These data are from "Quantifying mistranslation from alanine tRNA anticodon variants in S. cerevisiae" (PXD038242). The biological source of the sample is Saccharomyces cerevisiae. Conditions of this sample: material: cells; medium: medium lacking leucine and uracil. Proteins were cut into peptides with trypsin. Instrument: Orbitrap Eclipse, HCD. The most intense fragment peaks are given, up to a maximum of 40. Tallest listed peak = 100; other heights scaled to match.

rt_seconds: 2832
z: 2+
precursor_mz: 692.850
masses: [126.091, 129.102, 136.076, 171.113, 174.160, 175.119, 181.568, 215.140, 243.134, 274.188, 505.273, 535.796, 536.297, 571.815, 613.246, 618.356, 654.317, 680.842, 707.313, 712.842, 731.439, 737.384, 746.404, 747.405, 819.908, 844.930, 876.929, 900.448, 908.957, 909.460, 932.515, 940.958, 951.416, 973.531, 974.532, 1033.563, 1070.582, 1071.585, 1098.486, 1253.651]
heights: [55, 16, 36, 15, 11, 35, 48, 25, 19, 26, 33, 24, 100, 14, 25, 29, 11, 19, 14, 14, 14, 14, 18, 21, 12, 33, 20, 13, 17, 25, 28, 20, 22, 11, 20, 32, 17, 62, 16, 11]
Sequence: MGYTSNLISSGVR
Confidence in the match: 99%
PTMs: none
Formula: C58H97N17O20S
Share of listed intensity explained: 25%
Protein: Deoxyhypusine synthase (DYS1, P38791)
Residues: 104-116
Measured neutral mass: 1383.685 Da
Cleavage: one end was not made by the enzyme
Stretches of unproven order: G2-Y3, S5-N6, S9-G11
Peak annotations: immonium Y = 136.076 | y1 = 175.119 | y2 = 274.188 | y5 = 505.273 | y6 = 618.356 | y7 = 731.439 | y9 = 932.515 | y10 = 1033.563 | y12 = 1253.651